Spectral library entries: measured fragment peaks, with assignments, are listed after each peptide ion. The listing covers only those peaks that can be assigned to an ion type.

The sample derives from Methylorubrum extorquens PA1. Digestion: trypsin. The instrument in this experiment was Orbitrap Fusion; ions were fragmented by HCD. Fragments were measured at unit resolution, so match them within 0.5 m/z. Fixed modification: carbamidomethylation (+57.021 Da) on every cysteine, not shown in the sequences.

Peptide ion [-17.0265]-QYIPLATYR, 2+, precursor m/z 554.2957
136.1 ... 3 = Y immonium; 158.1 ... 4 = y1-NH3; 175.0 ... 7 = y1; 275.1 ... 3 = b2; 338.2 ... 15 = y2; 360.6 ... 88 = y6 2+
388.2 ... 9 = b3; 439.2 ... 26 = y3; 485.3 ... 6 = b4; 492.3 ... 4 = y4-H2O; 510.3 ... 100 = y4; 511.3 ... 13 = y4 isotope
623.4 ... 23 = y5; 624.4 ... 9 = y5 isotope; 720.5 ... 87 = y6; 721.4 ... 23 = y6 isotope
Reliability: 0.99

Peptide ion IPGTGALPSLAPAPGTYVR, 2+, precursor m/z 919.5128
256.1 ... 7 = y2-H2O; 268.1 ... 6 = b3; 341.2 ... 17 = a4; 369.1 ... 5 = b4; 426.2 ... 4 = b5; 466.2 ... 6 = y9 2+
469.3 ... 17 = a6; 497.3 ... 42 = b6; 498.4 ... 4 = b6 isotope; 582.5 ... 19 = a7; 610.4 ... 26 = b7; 692.5 ... 13 = y6
693.4 ... 4 = y6 isotope; 860.5 ... 36 = y8; 861.6 ... 6 = y8 isotope; 863.2 ... 30 = y18 2+; 931.6 ... 24 = y9; 932.6 ... 4 = y9 isotope
978.6 ... 6 = b11; 979.6 ... 4 = b11 isotope; 1044.6 ... 7 = y10; 1057.6 ... 8 = b12-H2O; 1131.6 ... 5 = y11; 1228.7 ... 100 = y12
1229.8 ... 30 = y12 isotope; 1341.7 ... 9 = y13; 1342.9 ... 8 = y13 isotope
Reliability: 0.99

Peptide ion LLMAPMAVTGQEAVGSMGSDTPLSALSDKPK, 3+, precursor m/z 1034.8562
199.1 ... 61 = a2; 227.1 ... 100 = b2; 358.0 ... 44 = b3; 401.2 ... 22 = a4; 429.2 ... 15 = b4; 574.5 ... 14 = y5
578.8 ... 9 = y11 2+; 846.0 ... 20 = y17 2+; 892.6 ... 60 = y27 3+; 895.6 ... 8 = y18 2+; 916.4 ... 8 = b19 2+; 931.0 ... 11 = y19 2+
1029.2 ... 16 = prec-H2O 3+; 1055.7 ... 12 = y10; 1056.7 ... 7 = y10 isotope; 1088.3 ... 19 = y22 2+; 1139.0 ... 34 = y23 2+; 1139.6 ... 8 = y11-NH3
1224.0 ... 17 = y25 2+; 1338.1 ... 94 = y27 2+; 1415.9 ... 9 = y14; 1439.0 ... 9 = y29 2+
Reliability: 0.99

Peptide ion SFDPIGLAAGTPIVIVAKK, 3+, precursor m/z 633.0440
120.2 ... 44 = F immonium; 130.1 ... 12 = y1-NH3; 207.2 ... 100 = a2; 235.1 ... 30 = b2; 350.0 ... 36 = b3; 434.5 ... 41 = y8 2+
445.4 ... 14 = y4; 548.9 ... 14 = y11 2+; 555.4 ... 19 = y17 3+ or b12-H2O 2+; 584.4 ... 19 = y12 2+; 627.4 ... 70 = prec-H2O 3+; 657.6 ... 12 = y6
669.5 ... 27 = y14 2+; 776.4 ... 12 = b16 2+; 867.6 ... 27 = y8; 1096.7 ... 14 = y11; 1167.8 ... 19 = y12; 1168.7 ... 15 = y12 isotope
Reliability: 0.99